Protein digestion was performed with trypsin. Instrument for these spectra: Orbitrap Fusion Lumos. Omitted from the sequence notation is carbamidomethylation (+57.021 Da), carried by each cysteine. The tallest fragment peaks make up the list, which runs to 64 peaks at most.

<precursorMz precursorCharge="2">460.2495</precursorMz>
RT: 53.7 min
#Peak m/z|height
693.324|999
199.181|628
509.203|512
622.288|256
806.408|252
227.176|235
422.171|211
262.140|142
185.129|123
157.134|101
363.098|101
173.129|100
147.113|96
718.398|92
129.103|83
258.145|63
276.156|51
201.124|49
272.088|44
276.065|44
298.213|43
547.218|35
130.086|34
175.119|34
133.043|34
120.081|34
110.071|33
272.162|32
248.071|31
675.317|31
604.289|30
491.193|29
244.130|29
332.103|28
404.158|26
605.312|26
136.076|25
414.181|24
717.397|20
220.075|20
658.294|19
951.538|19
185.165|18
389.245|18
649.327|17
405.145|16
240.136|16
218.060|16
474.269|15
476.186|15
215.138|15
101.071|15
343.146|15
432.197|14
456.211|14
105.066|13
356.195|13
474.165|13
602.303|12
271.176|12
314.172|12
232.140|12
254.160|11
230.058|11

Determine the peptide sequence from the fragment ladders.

For precursor m/z 460.2495 and charge 2+: neutral mass 918.484 Da.

The y ions, taken from the C-terminus, build up from water plus a proton (19.018):
y1 147.113: +128.095 = K
y2 262.140: +115.027 = D
y3 422.171: +160.031 = C(+57.02)
y4 509.203: +87.032 = S
y5 622.288: +113.085 = L/I
y6 693.324: +71.036 = A
y7 806.408: +113.084 = L/I
Step from the final y ion to the whole peptide (MH+): 113.08 = L/I

Here is the b series, read from the N-terminus and starting from a proton (1.007):
b2 227.176: +226.169 = possibly L/I + L/I
b3 298.213: +71.037 = A

LLALSCDK is the matched peptide, and its calculated mass is 918.484 Da. The mass differences alone cannot distinguish L from I.

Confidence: 0.99
Assigned peaks: 147.113 is y1 | 262.140 is y2 | 422.171 is y3 | 509.203 is y4 | 622.288 is y5 | 693.324 is y6 | 806.408 is y7 | 227.176 is b2 | 298.213 is b3 | 129.103 is y1-H2O | 130.086 is y1-NH3 | 244.130 is y2-H2O | 404.158 is y3-H2O | 405.145 is y3-NH3 | 491.193 is y4-H2O | 675.317 is y6-H2O | 199.181 is a2 | 157.134 is internal LA-CO | 173.129 is internal LS-CO | 185.129 is internal LA | 201.124 is internal LS | 220.075 is internal SC-CO | 230.058 is internal SC-H2O | 248.071 is internal SC | 272.162 is internal ALS | 276.065 is internal CD | 363.098 is internal SCD | 133.043 is immonium C(cam)